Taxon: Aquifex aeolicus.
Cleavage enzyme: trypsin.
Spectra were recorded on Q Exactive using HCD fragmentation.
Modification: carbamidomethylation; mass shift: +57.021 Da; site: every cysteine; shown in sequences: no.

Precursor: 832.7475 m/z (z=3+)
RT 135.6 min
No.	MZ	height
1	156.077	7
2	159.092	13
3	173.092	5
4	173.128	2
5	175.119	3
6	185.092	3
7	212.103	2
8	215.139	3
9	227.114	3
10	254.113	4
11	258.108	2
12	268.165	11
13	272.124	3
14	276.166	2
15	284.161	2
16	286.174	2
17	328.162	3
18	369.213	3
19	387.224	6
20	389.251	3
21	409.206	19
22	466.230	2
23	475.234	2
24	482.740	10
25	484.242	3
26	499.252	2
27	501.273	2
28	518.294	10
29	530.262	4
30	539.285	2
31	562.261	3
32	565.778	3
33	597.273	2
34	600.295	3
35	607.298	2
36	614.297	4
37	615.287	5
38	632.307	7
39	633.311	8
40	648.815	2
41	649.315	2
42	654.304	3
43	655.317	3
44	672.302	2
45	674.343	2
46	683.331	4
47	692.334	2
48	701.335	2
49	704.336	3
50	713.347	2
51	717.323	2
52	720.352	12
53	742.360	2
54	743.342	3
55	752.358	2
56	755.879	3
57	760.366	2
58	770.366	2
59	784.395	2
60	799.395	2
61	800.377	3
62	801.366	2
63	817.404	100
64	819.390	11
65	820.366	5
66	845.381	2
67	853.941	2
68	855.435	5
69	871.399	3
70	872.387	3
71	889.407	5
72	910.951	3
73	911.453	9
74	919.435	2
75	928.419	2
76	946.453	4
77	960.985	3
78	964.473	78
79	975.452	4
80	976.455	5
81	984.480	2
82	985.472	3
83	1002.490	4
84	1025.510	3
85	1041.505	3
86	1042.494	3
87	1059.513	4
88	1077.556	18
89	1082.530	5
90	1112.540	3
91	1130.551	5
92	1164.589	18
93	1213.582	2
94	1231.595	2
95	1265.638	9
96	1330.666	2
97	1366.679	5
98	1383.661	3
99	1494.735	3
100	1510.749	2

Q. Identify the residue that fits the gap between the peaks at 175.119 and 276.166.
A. The difference is 101.047, which corresponds to threonine (T), residue mass 101.048.

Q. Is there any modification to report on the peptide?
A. Nope.

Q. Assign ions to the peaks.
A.
175.119: y1
276.166: y2
389.251: y3
518.294: y4
720.352: y6
817.404: y7
409.206: y7^2
964.473: y8
482.740: y8^2
1077.556: y9
539.285: y9^2
1164.589: y10
1265.638: y11
1366.679: y12
1494.735: y14
173.092: b2
286.174: b3
387.224: b4
632.307: b6
760.366: b8
889.407: b9
1002.490: b10
1059.513: b11
1130.551: b12
1231.595: b13
799.395: y7-H2O
800.377: y7-NH3
268.165: b3-H2O
369.213: b4-H2O
484.242: b5-NH3
614.297: b6-H2O
672.302: b7-NH3
742.360: b8-H2O
743.342: b8-NH3
871.399: b9-H2O
872.387: b9-NH3
984.480: b10-H2O
985.472: b10-NH3
1041.505: b11-H2O
1042.494: b11-NH3
1112.540: b12-H2O
1213.582: b13-H2O
185.092: PS internal
215.139: TI internal
258.108: GAE internal

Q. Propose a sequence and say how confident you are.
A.
- ATITNMGAELGATTSIFPSDEITR 0.99

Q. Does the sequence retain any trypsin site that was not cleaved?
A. Zero missed sites.

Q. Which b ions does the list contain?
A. b2, b3, b4, b6, b8, b9, b10, b11, b12 and b13.